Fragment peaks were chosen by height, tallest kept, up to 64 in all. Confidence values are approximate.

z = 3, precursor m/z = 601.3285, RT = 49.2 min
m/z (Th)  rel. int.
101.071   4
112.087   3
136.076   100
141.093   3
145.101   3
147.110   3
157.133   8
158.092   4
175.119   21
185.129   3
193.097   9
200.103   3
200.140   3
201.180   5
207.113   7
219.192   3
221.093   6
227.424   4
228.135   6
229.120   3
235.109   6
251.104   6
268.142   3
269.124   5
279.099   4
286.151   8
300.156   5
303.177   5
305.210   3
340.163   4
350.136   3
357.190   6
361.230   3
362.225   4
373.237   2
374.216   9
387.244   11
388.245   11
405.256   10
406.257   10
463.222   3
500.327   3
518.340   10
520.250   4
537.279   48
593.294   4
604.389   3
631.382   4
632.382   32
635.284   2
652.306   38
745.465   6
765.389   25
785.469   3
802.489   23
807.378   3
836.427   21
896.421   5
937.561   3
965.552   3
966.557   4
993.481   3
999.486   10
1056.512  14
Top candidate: (+304.21)-TLNLGYALDYAQR
Reliability: 99%
Elemental formula: C74[13C]7H128N21[15N]O24 | Precursor error: -2.2 ppm | Explained intensity: 69% | Cleavages seen: 10 of 12 | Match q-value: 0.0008 | Observed mass: 1800.964 Da | Residues whose order the peaks leave open: L2-L4
Peak identities: imm. Q (101.071), imm. R-NH3 (112.087), imm. Y (136.076), int. AL-CO (157.133), y1-NH3 (158.092), y1 (175.119), int. AL (185.129), int. GY-CO (193.097), int. AQ (200.103), int. LN-CO (200.140), int. YA-CO (207.113), int. GY (221.093), int. LN (228.135), int. LD (229.120), int. YA (235.109), int. DY-CO (251.104), int. DY (279.099), y2-NH3 (286.151), int. ALD (300.156), y2 (303.177), int. DYA (350.136), y3-NH3 (357.190), y3 (374.216), b1 (406.257), int. YALD (463.222), y4-NH3 (520.250), y4 (537.279), y5-NH3 (635.284), y5 (652.306), y6 (765.389), y7 (836.427), b6 (966.557), y8 (999.486), y9 (1056.512)

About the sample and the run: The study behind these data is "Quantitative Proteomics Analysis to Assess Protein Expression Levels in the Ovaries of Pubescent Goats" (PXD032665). Species of origin: Capra hircus. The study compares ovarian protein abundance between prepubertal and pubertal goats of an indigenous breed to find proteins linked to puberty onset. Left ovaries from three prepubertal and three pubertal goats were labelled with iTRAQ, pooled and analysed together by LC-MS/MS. Sample details: strain: Anhui white goat; material: ovary; itraq mix: prepubertal and pubertal ovaries. Digested with trypsin. Acquisition instrument: Q Exactive HF.